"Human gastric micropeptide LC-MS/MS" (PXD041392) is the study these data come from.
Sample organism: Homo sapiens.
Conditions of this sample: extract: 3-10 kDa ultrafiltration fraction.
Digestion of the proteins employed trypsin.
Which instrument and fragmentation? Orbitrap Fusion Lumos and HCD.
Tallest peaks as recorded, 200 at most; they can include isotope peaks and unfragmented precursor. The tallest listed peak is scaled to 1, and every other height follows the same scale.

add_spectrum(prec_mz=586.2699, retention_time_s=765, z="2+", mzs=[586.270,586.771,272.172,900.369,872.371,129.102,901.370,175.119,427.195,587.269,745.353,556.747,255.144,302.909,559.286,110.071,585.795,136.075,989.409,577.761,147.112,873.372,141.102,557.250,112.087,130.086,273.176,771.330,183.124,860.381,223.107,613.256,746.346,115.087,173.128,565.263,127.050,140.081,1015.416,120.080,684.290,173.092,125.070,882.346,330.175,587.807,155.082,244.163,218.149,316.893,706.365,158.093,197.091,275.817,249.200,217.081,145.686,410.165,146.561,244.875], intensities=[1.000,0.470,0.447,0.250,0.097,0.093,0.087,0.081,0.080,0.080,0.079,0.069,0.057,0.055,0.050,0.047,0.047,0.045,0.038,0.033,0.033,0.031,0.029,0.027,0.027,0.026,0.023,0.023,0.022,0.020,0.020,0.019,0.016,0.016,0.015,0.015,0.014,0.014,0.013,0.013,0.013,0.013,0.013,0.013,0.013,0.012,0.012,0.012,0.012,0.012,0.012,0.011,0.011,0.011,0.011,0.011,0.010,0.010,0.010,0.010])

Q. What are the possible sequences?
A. (+26)-REDGEASEPR [0.85]

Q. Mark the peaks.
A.
immonium R-17	112.087
y1-17	158.093
y1	175.119
b1	183.124
int. SE	217.081
y2-17	255.144
y2	272.172
y2+i	273.176
b3-17	410.165
b3	427.195
y5	559.286
precursor-17^2	577.761
precursor^2	586.270
precursor^2+i	586.771
precursor^2+2i	587.269
b5	613.256
b6	684.290
y7	745.353
b7	771.330
y8	860.381
a8	872.371
a8+i	873.372
b8-18	882.346
b8	900.369
b8+i	901.370
y9	989.409

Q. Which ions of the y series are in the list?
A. y1, y2, y5, y7, y8 and y9.

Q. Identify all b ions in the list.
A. b1, b3, b5, b6, b7 and b8.

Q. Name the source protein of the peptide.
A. Chloride intracellular channel protein 6 (CLIC6, Q96NY7), residues 436 to 445.

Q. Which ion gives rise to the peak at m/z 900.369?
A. m/z 900.369 is identified as b8, representing the first 8 residues (REDGEASE), charge 1+.